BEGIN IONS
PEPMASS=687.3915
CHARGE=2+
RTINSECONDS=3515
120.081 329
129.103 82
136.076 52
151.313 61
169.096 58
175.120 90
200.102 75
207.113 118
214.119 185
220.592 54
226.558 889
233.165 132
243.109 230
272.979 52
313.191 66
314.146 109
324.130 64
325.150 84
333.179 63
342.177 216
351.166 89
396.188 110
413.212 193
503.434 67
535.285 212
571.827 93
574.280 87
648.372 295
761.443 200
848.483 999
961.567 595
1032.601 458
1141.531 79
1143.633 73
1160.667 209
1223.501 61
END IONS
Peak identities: 848.483: y8, 961.567: y9, 1032.601: y10, 648.372: y6, 243.109: internal NQ, 342.177: b3, 535.285: y5, 1160.667: y11, 761.443: y7, 413.212: b4, 214.119: b2, 396.188: b4-NH3, 314.146: internal NQA, 571.827: y11-H2O²⁺, 175.120: y1, 325.150: b3-NH3, 200.102: internal QA, 1143.633: y11-NH3
Plausible peptides:
  VNQAISLLTTGTR: very strong, 99%
Mods: none | Calculated mass: 1372.7674 Da | Precursor mass error: +0.7 ppm | Explained intensity: 65% | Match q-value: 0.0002 | Protein: Small ribosomal subunit protein uS7 domain-containing protein (FOMPIDRAFT_1022768, S8ECD5) | Residues whose order the peaks leave open: V1-N2, T9-T12

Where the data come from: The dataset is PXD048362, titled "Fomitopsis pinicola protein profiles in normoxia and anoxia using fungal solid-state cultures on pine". Sample from Fomitopsis pinicola. Digested with trypsin. Mass spectrometer: Orbitrap Exploris 480.